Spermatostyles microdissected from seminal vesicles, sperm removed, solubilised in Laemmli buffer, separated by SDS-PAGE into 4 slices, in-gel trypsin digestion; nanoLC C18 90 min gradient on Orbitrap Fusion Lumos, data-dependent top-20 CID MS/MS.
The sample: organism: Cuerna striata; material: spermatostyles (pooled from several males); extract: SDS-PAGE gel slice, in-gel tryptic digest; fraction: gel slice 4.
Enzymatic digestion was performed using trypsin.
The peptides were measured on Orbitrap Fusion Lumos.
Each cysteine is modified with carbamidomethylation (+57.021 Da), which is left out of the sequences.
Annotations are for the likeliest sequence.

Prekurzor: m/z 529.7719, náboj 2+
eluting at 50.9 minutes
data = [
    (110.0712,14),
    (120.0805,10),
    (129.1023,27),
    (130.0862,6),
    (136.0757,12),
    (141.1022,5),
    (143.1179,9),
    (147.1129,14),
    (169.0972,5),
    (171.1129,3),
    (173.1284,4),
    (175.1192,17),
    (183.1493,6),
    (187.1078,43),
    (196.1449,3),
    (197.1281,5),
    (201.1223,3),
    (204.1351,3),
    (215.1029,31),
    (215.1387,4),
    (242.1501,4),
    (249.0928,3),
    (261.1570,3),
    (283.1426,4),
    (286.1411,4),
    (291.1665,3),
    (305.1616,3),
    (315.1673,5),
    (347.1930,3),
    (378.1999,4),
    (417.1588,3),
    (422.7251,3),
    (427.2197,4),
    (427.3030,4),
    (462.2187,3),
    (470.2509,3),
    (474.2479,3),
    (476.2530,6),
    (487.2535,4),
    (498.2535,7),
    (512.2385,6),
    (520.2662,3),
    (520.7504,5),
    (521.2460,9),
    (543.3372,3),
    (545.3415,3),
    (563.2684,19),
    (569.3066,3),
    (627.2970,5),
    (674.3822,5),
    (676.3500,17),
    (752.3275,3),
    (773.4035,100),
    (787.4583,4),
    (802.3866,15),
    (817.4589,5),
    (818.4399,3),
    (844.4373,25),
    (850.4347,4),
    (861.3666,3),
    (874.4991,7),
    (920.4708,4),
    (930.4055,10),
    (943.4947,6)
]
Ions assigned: 147.1129 y1 +K; 347.1930 y3 +AE; 462.2187 y4 +D; 563.2684 y5 +T; 676.3500 y6 +L; 773.4035 y7 +P; 844.4373 y8 +A; 422.7251 y8^2; 215.1029 b2 +DV; 286.1411 b3 +A; 129.1023 y1-18; 130.0862 y1-17; 378.1999 y7-18^2; 187.1078 a2; 141.1022 internal AP-28; 143.1179 internal VA-28; 169.0972 internal AP; 171.1129 internal VA; 197.1281 internal LT-18; 215.1387 internal LT; 417.1588 internal TDAE; 427.2197 internal PLTD; 498.2535 internal PLTDA; 627.2970 internal PLTDAE
Suggested sequence: DVAPLTDAEK
Confidence: 99%
Modified residues: none
Molecular formula: C45H75N11O18
Monoisotopic mass: 1057.5292 Da
Precursor error: +0.1 ppm
Share of listed intensity explained: 61%
Bond coverage: 7 of 9
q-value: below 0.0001
From protein: Peptidase M20 dimerisation domain-containing protein (g.19009, A0A1B6G8F7)
Location: 124-133
Residues whose order the peaks leave open: D1-V2, A8-E9